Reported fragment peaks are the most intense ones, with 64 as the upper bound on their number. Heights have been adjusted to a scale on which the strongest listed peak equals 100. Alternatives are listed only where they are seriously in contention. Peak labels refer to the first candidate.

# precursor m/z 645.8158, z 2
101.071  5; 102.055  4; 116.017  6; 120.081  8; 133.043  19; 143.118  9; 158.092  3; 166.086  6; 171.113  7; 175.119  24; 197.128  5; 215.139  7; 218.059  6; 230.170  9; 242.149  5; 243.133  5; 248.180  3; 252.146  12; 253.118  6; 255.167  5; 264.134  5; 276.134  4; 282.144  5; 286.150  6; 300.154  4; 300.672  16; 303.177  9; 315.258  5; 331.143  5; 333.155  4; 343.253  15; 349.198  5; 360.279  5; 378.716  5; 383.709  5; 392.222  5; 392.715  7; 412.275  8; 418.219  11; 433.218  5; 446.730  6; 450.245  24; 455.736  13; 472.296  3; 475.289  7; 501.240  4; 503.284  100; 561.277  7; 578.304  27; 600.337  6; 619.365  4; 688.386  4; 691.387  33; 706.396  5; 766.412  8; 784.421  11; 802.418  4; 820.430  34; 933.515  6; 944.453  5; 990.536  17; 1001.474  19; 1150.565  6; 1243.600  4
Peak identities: 166.086 y1 +F, 253.118 y2 +S, 343.253 b1 +[TMT6plex]-L, 472.296 b2 +E, 619.365 b3 +F, 706.396 b4 +S, 688.386 b4-H2O, 315.258 a1, 101.071 Q immonium, 102.055 E immonium, 120.081 F immonium, 230.170 whole tag
Sequence: [TMT6plex]-LEFSM[Oxidation]GQSF
ID confidence: strong
Close rivals: nothing close
Modifications: a TMT 6/10/11-plex tag on the N-terminus and oxidation on M5
Formula: C55[13C]4H88N11[15N]O18S
Calculated mass: 1289.6165 Da
Bonds covered: 6 of 8
Protein match: Outer membrane protein assembly factor BamA (bamA, A0A6P1ZCM2)
Protein positions: 884-892
Taxon: Oceanidesulfovibrio marinus
Measured neutral mass: 1289.617 Da
Residues the ladder does not order: M5-Q7
Looks chimeric with: [TMT6plex]-LC[Carbamidomethyl]PPSC[Carbamidomethyl]GLEIQFQR (3+, m/z 645.33): 175.119 y1, 303.177 y2, 450.245 y3, 503.284 b2, 578.304 y4, 600.337 b3, 691.387 y5, 784.421 b5, 820.430 y6, 933.515 y7, 944.453 b6, 990.536 y8, 1001.474 b7, 1150.565 y9, 1243.600 b9

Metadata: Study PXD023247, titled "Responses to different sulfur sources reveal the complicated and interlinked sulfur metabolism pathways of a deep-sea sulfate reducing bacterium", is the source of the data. Sample origin: Oceanidesulfovibrio marinus. Protein cleavage by trypsin. MS/MS on Q Exactive Plus, fragmentation by HCD.